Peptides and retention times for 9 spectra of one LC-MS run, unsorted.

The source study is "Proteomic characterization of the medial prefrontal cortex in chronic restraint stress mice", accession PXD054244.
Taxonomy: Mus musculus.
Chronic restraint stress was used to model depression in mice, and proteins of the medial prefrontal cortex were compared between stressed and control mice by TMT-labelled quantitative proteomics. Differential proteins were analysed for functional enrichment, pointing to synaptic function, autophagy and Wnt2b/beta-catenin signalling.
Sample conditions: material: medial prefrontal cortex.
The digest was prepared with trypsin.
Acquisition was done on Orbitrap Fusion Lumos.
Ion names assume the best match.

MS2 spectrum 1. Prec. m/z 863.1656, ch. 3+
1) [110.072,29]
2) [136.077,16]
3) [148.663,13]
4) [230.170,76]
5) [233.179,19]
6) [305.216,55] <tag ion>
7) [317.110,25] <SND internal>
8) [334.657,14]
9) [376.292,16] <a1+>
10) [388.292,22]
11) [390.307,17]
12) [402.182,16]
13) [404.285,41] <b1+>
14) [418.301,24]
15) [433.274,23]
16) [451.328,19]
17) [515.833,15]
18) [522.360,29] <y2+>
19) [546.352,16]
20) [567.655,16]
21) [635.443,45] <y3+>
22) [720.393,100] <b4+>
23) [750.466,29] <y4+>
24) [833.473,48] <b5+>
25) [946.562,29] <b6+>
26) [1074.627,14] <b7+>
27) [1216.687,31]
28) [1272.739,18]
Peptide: [TMTpro]-VSNDIIQSK[TMTpro]EDDIK[TMTpro]A (99%)
RT: 39.3 min

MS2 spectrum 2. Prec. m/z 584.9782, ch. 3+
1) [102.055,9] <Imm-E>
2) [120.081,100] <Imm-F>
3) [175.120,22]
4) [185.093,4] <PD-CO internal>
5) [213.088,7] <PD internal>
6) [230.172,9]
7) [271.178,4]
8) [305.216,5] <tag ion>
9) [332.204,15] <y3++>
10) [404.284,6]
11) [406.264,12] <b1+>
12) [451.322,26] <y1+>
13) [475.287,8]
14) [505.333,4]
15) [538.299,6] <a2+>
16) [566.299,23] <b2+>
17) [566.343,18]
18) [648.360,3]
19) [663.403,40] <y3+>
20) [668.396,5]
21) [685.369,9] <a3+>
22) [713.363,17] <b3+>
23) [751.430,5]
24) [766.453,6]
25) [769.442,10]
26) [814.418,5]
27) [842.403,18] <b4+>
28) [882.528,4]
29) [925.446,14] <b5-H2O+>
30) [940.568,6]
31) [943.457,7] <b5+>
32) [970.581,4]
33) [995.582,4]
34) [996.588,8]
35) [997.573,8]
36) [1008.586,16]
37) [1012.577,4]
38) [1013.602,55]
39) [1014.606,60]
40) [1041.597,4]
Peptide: [TMTpro]-TC[Carbamidomethyl]FETFPDK[TMTpro] (99%)
Apparently also in the isolation window: [TMTpro]-VTYTLLR/2 at m/z 585.37, with y1+ (175.120), b2+ (505.333), b3+ (668.396), y6+ (766.453), b4+ (769.442), b5+ (882.528)
RT: 38.7 min

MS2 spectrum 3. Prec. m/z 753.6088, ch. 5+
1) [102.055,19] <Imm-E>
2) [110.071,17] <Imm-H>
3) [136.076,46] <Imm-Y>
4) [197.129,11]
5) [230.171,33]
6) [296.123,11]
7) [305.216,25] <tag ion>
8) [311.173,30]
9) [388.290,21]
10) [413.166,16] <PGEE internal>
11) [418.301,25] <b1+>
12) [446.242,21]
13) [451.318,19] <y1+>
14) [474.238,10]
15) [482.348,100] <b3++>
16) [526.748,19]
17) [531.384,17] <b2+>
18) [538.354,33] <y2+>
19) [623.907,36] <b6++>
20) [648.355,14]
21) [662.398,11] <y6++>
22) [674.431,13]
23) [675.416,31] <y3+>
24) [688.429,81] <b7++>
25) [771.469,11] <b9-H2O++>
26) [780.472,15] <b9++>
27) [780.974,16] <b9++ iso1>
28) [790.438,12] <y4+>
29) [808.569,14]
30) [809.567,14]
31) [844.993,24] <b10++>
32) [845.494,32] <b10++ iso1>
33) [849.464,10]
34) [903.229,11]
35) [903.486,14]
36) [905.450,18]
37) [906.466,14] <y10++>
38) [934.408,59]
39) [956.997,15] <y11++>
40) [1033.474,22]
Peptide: [TMTpro]-LLK[TMTpro]PGEEPSEYTDEEDTK[TMTpro]DHSK[TMTpro] (99%)
RT: 31.2 min

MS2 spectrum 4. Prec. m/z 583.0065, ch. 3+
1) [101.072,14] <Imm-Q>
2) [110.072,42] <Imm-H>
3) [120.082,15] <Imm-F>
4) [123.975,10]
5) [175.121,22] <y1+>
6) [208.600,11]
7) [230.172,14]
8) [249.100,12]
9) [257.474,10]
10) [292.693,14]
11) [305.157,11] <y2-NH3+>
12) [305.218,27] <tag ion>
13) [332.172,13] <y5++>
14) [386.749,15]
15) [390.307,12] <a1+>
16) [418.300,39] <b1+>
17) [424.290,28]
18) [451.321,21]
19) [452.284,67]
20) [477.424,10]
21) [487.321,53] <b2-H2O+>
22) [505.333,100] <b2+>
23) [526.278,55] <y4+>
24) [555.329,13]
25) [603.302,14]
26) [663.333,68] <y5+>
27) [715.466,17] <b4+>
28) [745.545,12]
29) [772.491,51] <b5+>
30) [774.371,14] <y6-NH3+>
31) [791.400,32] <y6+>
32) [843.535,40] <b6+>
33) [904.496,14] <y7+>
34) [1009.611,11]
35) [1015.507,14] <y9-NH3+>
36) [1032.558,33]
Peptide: [TMTpro]-ISPLGALQHGFFR (99%)
RT: 49.6 min

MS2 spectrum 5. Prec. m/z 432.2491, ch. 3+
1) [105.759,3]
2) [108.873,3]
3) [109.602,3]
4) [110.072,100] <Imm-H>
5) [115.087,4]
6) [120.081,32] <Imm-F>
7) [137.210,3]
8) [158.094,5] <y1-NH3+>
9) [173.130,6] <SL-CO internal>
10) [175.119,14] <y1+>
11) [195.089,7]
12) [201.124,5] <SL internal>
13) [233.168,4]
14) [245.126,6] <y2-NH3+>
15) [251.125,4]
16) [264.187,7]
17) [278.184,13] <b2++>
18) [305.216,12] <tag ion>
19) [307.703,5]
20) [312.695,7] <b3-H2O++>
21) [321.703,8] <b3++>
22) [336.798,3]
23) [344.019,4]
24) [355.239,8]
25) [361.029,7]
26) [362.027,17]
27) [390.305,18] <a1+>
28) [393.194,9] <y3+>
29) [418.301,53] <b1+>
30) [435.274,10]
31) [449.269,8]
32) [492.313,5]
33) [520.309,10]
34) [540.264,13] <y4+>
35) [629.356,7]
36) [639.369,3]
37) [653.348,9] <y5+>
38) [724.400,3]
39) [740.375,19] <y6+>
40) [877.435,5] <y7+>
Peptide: [TMTpro]-LHSLFMSR (99%)
RT: 36.4 min

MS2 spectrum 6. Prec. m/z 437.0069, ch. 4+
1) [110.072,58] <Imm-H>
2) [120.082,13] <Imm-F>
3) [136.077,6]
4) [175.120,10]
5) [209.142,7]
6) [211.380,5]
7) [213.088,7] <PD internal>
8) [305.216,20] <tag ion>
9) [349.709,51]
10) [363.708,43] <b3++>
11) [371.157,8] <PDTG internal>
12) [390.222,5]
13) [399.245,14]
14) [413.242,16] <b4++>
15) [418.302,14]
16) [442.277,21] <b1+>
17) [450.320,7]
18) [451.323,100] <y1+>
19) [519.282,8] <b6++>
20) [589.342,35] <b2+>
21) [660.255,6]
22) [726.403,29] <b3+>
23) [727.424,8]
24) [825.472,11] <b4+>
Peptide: [TMTpro]-HFHVPDTGVK[TMTpro] (99%)
RT: 27.3 min

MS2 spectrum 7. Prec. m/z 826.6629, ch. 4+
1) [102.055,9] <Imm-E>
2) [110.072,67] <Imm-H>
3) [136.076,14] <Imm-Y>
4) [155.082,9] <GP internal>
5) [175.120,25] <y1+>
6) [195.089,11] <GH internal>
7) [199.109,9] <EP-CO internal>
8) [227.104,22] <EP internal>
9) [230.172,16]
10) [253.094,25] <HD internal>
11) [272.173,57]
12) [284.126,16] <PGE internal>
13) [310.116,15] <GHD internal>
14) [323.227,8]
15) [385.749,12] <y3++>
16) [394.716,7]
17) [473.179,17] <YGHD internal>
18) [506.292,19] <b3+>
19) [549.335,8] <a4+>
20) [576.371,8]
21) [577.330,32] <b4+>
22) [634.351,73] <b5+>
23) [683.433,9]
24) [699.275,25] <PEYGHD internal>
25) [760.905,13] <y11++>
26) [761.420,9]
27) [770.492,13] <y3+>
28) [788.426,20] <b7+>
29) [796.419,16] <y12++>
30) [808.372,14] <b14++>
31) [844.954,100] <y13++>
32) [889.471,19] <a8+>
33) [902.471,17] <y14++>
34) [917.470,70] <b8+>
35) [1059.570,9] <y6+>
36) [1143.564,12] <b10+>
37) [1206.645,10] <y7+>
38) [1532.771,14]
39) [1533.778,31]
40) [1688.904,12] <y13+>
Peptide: [TMTpro]-GGSAGPGEPEYGHDPASGGIFSSDYK[TMTpro]R (99%)
RT: 32.5 min

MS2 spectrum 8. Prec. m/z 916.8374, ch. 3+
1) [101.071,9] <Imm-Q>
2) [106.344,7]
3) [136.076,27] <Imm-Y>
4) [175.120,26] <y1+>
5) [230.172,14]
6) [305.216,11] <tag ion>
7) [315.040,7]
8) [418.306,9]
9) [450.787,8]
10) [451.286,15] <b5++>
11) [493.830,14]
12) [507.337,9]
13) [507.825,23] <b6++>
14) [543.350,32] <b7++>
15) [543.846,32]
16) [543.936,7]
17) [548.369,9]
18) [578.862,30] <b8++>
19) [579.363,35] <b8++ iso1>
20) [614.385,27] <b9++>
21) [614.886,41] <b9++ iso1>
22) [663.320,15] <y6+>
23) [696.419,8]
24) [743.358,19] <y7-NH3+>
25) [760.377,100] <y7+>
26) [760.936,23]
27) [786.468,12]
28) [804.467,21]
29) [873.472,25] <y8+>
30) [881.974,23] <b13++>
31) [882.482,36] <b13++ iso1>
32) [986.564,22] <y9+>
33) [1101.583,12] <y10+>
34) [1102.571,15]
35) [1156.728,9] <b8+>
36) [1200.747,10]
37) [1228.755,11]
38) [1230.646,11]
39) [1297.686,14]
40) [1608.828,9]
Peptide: [TMTpro]-RVVNQLAAAYEQDLLPGGC[Carbamidomethyl]TLR (99%)
RT: 49.2 min

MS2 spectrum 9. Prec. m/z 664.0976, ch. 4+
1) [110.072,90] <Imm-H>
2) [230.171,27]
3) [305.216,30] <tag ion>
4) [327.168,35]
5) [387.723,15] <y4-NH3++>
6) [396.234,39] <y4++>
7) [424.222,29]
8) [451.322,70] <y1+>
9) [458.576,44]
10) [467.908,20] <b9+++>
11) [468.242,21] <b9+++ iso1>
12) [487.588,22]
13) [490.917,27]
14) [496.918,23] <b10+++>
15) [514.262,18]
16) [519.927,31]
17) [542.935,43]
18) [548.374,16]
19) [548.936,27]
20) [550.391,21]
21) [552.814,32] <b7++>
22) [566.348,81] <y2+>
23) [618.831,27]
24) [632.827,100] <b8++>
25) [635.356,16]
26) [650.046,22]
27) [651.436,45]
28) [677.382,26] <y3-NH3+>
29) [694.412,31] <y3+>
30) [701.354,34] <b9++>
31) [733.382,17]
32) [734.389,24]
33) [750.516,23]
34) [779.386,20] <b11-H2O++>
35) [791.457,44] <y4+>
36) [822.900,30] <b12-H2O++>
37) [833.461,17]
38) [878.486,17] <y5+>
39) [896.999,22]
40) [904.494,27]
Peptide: [TMTpro]-SPRPQSFC[Carbamidomethyl]HSSSISPQDK[TMTpro] (99%)
RT: 23.4 min